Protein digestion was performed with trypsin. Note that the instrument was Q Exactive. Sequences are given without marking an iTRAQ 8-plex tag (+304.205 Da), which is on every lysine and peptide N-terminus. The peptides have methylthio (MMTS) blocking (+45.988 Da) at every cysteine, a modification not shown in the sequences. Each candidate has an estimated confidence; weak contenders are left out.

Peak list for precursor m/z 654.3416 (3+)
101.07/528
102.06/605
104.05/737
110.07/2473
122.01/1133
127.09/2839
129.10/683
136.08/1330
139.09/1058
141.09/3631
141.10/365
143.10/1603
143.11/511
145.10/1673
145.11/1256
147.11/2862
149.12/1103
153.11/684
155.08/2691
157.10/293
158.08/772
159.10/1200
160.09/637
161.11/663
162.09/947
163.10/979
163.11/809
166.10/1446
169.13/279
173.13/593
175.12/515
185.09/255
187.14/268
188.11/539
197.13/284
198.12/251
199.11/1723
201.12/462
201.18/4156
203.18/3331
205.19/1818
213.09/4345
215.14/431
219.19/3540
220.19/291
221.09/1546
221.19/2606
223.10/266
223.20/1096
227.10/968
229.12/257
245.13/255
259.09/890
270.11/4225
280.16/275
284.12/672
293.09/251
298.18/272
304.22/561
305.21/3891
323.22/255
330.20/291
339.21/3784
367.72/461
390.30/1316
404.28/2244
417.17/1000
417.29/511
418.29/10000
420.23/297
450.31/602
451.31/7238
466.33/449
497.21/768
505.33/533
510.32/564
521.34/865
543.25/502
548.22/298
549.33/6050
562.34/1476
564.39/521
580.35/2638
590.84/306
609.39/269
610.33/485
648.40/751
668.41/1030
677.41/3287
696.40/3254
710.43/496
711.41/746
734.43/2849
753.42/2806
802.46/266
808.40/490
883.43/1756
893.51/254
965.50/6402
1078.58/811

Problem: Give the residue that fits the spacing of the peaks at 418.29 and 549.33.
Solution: Observed 131.04, residue mass 131.04, matched to methionine (M).

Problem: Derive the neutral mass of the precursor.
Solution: (m/z − 1.00728) × 3 = 1960.003 Da.

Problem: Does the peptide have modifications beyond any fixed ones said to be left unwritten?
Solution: No, none to report.

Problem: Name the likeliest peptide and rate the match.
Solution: IMFGPDICGPEK, probability 0.99

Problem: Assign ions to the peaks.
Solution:
- 102.06: imm E
- 104.05: imm M
- 270.11: int GPD
- 284.12: int GPE
- 305.21: intact tag
- 330.20: y3-H2O++
- 339.21: y3++
- 367.72: y4++
- 390.30: a1
- 417.17: int FGPD
- 418.29: b1
- 451.31: y1
- 521.34: a2
- 549.33: b2
- 562.34: y2-H2O
- 580.35: y2
- 668.41: a3
- 677.41: y3
- 696.40: b3
- 734.43: y4
- 753.42: b4
- 883.43: y5
- 965.50: b6
- 1078.58: b7

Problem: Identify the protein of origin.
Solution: Calreticulin (CALR, A0A0V0Y9M3), residues 176 to 187.

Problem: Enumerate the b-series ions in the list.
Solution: b1, b2, b3, b4, b6 and b7.